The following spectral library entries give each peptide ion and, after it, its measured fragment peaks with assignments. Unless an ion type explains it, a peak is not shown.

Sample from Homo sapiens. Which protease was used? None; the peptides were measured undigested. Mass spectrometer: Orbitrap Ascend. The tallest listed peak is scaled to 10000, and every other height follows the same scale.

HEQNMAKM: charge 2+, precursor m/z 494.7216
• <peak mz="110.07" i="1533"/> immonium H
• <peak mz="200.14" i="742"/> int(AK)
• <peak mz="239.11" i="416"/> a2
• <peak mz="261.13" i="334"/> y2-NH3
• <peak mz="267.11" i="733"/> b2
• <peak mz="278.15" i="1133"/> y2
• <peak mz="485.72" i="411"/> precursor-H2O^2+
• <peak mz="509.21" i="2069"/> b4
• <peak mz="612.26" i="383"/> a5
• <peak mz="640.25" i="2488"/> b5
• <peak mz="683.29" i="981"/> a6
• <peak mz="693.28" i="536"/> b6-H2O
• <peak mz="694.27" i="1220"/> b6-NH3
• <peak mz="711.29" i="6860"/> b6
• <peak mz="851.38" i="1359"/> y7
• <peak mz="988.43" i="10000"/> precursor
Confidence in the match: 0.99

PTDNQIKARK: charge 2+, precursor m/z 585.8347
• <peak mz="171.11" i="104"/> a2
• <peak mz="314.14" i="107"/> b3
• <peak mz="374.25" i="168"/> y3
• <peak mz="486.78" i="100"/> y8^2+
• <peak mz="502.35" i="230"/> y4
• <peak mz="528.79" i="122"/> y9-NH3^2+
• <peak mz="576.83" i="428"/> precursor-H2O^2+
• <peak mz="615.43" i="186"/> y5
• <peak mz="743.49" i="161"/> y6
• <peak mz="857.53" i="789"/> y7
• <peak mz="972.56" i="518"/> y8
• <peak mz="1024.55" i="300"/> b9
• <peak mz="1073.61" i="1105"/> y9
• <peak mz="1170.66" i="10000"/> precursor
Confidence in the match: 0.99

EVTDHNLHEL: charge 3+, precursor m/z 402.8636
• <peak mz="110.07" i="3427"/> immonium H
• <peak mz="201.12" i="1823"/> a2
• <peak mz="243.13" i="4137"/> y2-H2O
• <peak mz="354.14" i="834"/> int(TDH)
• <peak mz="365.19" i="855"/> int(HNL)
• <peak mz="398.20" i="1769"/> y3
• <peak mz="625.33" i="1389"/> y5
• <peak mz="762.39" i="7237"/> y6
• <peak mz="859.41" i="957"/> y7-H2O
• <peak mz="877.42" i="3281"/> y7
• <peak mz="960.45" i="2826"/> y8-H2O
• <peak mz="978.46" i="10000"/> y8
Confidence in the match: 0.99

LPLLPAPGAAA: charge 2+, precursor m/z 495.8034
• <peak mz="161.09" i="2329"/> y2
• <peak mz="183.15" i="939"/> a2
• <peak mz="226.12" i="2085"/> int(APG)
• <peak mz="297.16" i="1354"/> int(APGA)
• <peak mz="324.23" i="2467"/> b3
• <peak mz="386.20" i="2588"/> y5
• <peak mz="394.21" i="1131"/> int(PAPGA)
• <peak mz="409.32" i="1116"/> a4
• <peak mz="437.31" i="1597"/> b4
• <peak mz="492.32" i="981"/> int(PLLPA)
• <peak mz="605.40" i="4634"/> b6
• <peak mz="759.48" i="10000"/> b8
• <peak mz="802.52" i="969"/> a9
• <peak mz="830.51" i="9678"/> b9
• <peak mz="901.55" i="1315"/> b10
Confidence in the match: 0.98